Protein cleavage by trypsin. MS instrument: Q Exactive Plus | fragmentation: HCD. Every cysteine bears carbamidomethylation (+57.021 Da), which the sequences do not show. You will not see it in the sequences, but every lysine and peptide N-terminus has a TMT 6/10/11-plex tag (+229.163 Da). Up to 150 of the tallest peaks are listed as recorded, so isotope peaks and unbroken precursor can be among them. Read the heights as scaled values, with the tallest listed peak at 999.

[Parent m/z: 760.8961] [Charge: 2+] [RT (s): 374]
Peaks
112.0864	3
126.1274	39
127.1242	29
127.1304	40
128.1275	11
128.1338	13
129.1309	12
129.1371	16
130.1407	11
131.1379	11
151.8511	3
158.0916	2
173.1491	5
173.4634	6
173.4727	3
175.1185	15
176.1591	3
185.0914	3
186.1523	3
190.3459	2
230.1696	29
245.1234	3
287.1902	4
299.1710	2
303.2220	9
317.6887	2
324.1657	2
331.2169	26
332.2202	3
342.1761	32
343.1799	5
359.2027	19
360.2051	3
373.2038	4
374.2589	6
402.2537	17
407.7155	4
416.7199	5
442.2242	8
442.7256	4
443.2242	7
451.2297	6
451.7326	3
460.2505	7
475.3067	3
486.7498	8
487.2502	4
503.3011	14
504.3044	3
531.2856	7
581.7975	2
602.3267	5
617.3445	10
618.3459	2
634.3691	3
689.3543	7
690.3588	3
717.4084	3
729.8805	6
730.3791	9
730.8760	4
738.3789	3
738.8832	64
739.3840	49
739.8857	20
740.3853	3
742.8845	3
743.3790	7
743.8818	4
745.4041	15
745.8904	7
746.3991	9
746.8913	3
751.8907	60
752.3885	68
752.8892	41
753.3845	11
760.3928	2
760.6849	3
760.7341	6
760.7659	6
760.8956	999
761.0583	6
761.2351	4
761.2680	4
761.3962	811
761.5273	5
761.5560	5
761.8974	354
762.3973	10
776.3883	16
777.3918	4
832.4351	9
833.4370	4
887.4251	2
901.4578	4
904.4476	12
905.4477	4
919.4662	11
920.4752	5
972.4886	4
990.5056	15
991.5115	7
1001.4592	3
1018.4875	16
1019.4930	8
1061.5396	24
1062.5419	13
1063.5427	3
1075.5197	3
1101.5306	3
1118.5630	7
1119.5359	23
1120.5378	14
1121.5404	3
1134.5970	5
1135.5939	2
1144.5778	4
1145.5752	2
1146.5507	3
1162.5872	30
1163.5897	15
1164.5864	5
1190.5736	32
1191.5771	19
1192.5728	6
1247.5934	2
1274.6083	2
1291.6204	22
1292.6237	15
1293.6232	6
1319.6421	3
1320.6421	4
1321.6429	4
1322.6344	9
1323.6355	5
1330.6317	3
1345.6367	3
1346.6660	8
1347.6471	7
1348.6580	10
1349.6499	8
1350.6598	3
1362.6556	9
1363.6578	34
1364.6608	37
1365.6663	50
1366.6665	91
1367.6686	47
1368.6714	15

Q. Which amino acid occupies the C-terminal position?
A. That is arginine (R).

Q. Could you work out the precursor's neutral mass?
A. The value is 1519.778 Da, the product of (m/z − 1.00728) and 2.

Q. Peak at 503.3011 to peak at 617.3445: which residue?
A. The distance between the peaks is 114.0434, which fits the residue mass of asparagine (N), 114.0429.

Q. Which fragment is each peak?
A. {"760.8956": "prec^2", "752.3885": "prec-17^2", "751.8907": "prec-18^2", "752.8892": "prec-17^2 isotope", "127.1304": "reporter", "126.1274": "reporter", "1190.5736": "y12", "342.1761": "y3-17", "1162.5872": "b10", "127.1242": "reporter", "230.1696": "whole tag", "331.2169": "b1", "1061.5396": "b9", "1119.5359": "y11", "359.2027": "y3", "1191.5771": "y12 isotope", "402.2537": "b2", "1018.4875": "y10", "776.3883": "y8", "129.1371": "reporter", "175.1185": "y1", "745.4041": "b5", "1163.5897": "b10 isotope", "990.5056": "b8", "503.3011": "b3", "1120.5378": "y11 isotope", "128.1338": "reporter", "1062.5419": "b9 isotope", "129.1309": "reporter", "904.4476": "y9", "131.1379": "reporter", "130.1407": "reporter", "128.1275": "reporter", "919.4662": "b7", "753.3845": "prec-17^2 2nd isotope", "617.3445": "b4", "832.4351": "b6", "303.2220": "a1", "1346.6660": "b12", "1019.4930": "y10 isotope", "991.5115": "b8 isotope", "689.3543": "y7", "531.2856": "y5", "460.2505": "y4", "374.2589": "a2", "1192.5728": "y12 2nd isotope", "1164.5864": "b10 2nd isotope", "920.4752": "b7 isotope", "1134.5970": "a10", "343.1799": "y3-17 isotope", "602.3267": "y6", "777.3918": "y8 isotope", "833.4370": "b6 isotope", "1144.5778": "b10-18", "905.4477": "y9 isotope", "901.4578": "b7-18", "972.4886": "b8-18", "504.3044": "b3 isotope", "717.4084": "a5", "1001.4592": "y10-17", "475.3067": "a3", "1121.5404": "y11 2nd isotope", "245.1234": "y2-17", "112.0864": "immonium R-17", "690.3588": "y7 isotope", "1063.5427": "b9 2nd isotope", "360.2051": "y3 isotope", "332.2202": "b1 isotope", "1101.5306": "y11-18", "185.0914": "PS internal", "158.0916": "y1-17", "1145.5752": "b10-18 isotope", "887.4251": "y9-17", "618.3459": "b4 isotope", "1135.5939": "a10 isotope"}

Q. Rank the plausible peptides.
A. TATNQSSAATPSR
Assignment confidence: confident

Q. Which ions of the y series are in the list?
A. y1, y3, y4, y5, y6, y7, y8, y9, y10, y11 and y12.

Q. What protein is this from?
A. non-specific serine/threonine protein kinase (CTHT_0023350, G0S4S4, Chaetomium thermophilum), residues 298 to 310.

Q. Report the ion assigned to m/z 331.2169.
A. m/z 331.2169 represents b1, namely the first residue (T), charge 1+.